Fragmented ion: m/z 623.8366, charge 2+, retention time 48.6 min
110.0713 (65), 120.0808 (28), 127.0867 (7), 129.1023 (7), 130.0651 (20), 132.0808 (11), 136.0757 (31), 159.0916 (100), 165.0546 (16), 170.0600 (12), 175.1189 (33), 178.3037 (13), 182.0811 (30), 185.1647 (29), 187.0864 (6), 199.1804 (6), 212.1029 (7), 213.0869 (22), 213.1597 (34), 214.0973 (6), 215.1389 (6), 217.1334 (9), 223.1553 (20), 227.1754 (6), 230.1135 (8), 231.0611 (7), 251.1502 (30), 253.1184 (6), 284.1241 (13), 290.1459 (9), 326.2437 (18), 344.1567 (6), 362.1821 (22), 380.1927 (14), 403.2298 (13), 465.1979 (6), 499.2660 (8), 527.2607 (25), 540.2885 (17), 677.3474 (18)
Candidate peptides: {"LVILTQNPDAY": "99%"}
Elemental formula: C57H91N13O18 | Monoisotopic mass: 1245.6605 Da | Precursor error: -1.5 ppm | Matched intensity: 23% | Bond coverage: 5 of 10 | Protein: Uncharacterized protein (O3P69_015884, A0AAW0T7W8) | Species: Scylla paramamosain | Cleavage: one end was not made by the enzyme | Residues whose order the peaks leave open: L1-V2, L4-N7, P8-D9
Annotated peaks:
Y immonium 136.08
y1 182.08
a2 185.16
b2 213.16
y2 253.12
int(PDA) 284.12
b3 326.24
int(TQN) 344.16
y4 465.20

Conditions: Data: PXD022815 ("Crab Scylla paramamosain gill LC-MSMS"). The sample is from Scylla paramamosain. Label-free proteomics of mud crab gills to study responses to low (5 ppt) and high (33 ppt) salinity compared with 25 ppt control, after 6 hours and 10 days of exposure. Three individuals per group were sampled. Digestion: trypsin. Acquired on Orbitrap Fusion Lumos with HCD.